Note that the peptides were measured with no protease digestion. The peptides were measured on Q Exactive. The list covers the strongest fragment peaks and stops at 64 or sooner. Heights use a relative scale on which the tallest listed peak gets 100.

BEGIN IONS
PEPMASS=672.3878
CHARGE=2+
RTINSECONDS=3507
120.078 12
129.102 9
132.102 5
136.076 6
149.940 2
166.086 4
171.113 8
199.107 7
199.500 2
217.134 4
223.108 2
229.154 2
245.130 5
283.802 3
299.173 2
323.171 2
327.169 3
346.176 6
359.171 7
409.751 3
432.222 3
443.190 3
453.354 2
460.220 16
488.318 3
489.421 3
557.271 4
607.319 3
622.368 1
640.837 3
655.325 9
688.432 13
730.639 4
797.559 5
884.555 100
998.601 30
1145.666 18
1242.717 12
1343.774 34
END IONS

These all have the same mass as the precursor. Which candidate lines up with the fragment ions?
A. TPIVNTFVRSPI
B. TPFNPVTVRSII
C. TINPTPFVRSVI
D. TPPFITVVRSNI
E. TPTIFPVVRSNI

B, TPFNPVTVRSII. Compare the matched b and y ions: 5 for A, 11 for B, 2 for C, 4 for D and 4 for E.

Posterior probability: 99%
Fragment assignments: 132.102 y1 | 171.113 a2 | 199.107 b2 | 217.134 int. PF-CO | 245.130 int. PF | 346.176 b3 | 359.171 int. PFN | 432.222 a4 | 443.190 b4-NH3 | 460.220 b4 | 488.318 y4 | 557.271 b5 | 688.432 y6 | 884.555 y8 | 998.601 y9 | 1145.666 y10 | 1242.717 y11 | 1343.774 precursor